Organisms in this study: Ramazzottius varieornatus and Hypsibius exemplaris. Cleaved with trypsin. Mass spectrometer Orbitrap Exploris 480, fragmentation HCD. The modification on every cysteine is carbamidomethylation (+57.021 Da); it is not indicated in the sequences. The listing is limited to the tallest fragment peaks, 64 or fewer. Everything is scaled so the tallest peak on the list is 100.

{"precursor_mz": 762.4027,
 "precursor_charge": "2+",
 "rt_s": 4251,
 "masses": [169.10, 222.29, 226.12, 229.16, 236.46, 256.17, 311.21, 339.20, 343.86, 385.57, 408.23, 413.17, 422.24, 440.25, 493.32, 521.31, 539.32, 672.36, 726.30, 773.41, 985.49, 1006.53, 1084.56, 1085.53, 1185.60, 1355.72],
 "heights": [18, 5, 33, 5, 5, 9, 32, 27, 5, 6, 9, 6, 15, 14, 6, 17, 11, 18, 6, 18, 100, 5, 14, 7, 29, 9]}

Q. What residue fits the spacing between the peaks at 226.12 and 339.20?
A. Gap 113.08: leucine or isoleucine (L/I), residue mass 113.08.

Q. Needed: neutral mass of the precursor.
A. A neutral mass of 1522.791 Da follows from (m/z − 1.00728) × 2.

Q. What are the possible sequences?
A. PAGITVPDTPGEEIK [99%]

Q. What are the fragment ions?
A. y6 at 672.36 | y7 at 773.41 | y9 at 985.49 | y10 at 1084.56 | y11 at 1185.60 | y13 at 1355.72 | b2 at 169.10 | b3 at 226.12 | b4 at 339.20 | b5 at 440.25 | b6 at 539.32 | b11 at 1006.53 | b5-H2O at 422.24 | b6-H2O at 521.31 | a4 at 311.21 | int(PGEE) at 413.17

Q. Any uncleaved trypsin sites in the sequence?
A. None present.

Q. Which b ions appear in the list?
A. b2, b3, b4, b5, b6 and b11.

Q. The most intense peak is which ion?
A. The peak at m/z 985.49 comes from y9, that is, the last 9 residues (PDTPGEEIK), charge 1+.